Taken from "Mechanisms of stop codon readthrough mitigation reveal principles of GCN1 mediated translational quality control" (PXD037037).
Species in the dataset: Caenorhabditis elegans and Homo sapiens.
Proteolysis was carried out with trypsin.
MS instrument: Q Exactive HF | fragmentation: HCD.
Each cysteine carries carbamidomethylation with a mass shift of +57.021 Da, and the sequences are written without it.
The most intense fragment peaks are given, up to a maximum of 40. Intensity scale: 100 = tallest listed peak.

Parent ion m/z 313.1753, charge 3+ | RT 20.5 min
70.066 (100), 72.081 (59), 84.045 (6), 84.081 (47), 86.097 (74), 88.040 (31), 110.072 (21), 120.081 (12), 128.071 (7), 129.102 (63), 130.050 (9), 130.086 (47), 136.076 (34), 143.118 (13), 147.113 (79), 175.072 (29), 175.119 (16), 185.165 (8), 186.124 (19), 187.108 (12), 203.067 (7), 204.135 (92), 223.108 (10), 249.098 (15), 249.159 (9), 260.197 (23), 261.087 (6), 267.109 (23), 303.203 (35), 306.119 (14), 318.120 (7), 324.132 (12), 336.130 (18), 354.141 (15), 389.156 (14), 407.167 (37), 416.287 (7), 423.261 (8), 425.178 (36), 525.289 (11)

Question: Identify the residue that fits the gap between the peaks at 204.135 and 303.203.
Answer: Peak-to-peak difference 99.068; matches valine (V), residue mass 99.068.

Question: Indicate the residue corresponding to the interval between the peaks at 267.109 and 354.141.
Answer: The residue mass of serine (S) is 87.032, which matches the gap of 87.032.

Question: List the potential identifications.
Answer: EHSAPLVGK
Assignment confidence: firm

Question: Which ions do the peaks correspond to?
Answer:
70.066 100 immonium P
72.081 59 immonium V
84.045 6 immonium E-H2O
84.081 47 immonium K-NH3
86.097 74 immonium L/I
88.040 31 unknown
110.072 21 immonium H
120.081 12 unknown
128.071 7 unknown
129.102 63 y1-H2O
130.050 9 unknown
130.086 47 y1-NH3
136.076 34 unknown
143.118 13 unknown
147.113 79 y1
175.072 29 unknown
175.119 16 unknown
185.165 8 unknown
186.124 19 y2-H2O
187.108 12 y2-NH3
203.067 7 unknown
204.135 92 y2
223.108 10 unknown
249.098 15 b2-H2O
249.159 9 unknown
260.197 23 unknown
261.087 6 unknown
267.109 23 b2
303.203 35 y3
306.119 14 unknown
318.120 7 unknown
324.132 12 unknown
336.130 18 b3-H2O
354.141 15 b3
389.156 14 unknown
407.167 37 b4-H2O
416.287 7 y4
423.261 8 unknown
425.178 36 b4
525.289 11 unknown

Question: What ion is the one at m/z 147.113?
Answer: The peak at m/z 147.113 is y1: the last residue (K), charge 1+.

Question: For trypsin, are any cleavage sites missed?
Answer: Count: 0.

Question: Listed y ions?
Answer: y1, y2, y3 and y4.